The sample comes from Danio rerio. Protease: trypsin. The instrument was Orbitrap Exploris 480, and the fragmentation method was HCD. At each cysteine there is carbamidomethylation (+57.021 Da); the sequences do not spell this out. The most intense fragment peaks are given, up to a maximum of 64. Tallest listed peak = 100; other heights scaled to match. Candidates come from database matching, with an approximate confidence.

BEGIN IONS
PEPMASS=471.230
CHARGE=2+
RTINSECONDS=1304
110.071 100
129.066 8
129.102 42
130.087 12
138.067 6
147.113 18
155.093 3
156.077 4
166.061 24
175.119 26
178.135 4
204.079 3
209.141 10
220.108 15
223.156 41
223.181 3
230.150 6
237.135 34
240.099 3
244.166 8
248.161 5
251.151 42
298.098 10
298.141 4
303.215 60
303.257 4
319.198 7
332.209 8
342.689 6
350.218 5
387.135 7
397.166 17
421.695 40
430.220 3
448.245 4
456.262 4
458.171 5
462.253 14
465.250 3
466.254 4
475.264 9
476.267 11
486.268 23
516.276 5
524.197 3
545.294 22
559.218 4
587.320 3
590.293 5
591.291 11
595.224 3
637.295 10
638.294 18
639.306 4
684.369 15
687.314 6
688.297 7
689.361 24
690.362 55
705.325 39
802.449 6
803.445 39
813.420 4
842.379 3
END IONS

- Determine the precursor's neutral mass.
  It comes to 940.445 Da, via (m/z − 1.00728) × 2.

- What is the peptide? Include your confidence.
  VHCPEATK - 99%

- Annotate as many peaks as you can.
  * 147.113 = y1
* 248.161 = y2
* 319.198 = y3
* 448.245 = y4
* 545.294 = y5
* 705.325 = y6
* 842.379 = y7
* 421.695 = y7^2+
* 237.135 = b2
* 397.166 = b3
* 129.102 = y1-H2O
* 130.087 = y1-NH3
* 230.150 = y2-H2O
* 687.314 = y6-H2O
* 688.297 = y6-NH3
* 209.141 = a2
* 298.141 = internal PEA
* 387.135 = internal CPE
* 458.171 = internal CPEA
* 110.071 = H immonium

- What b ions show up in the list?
  b2 and b3.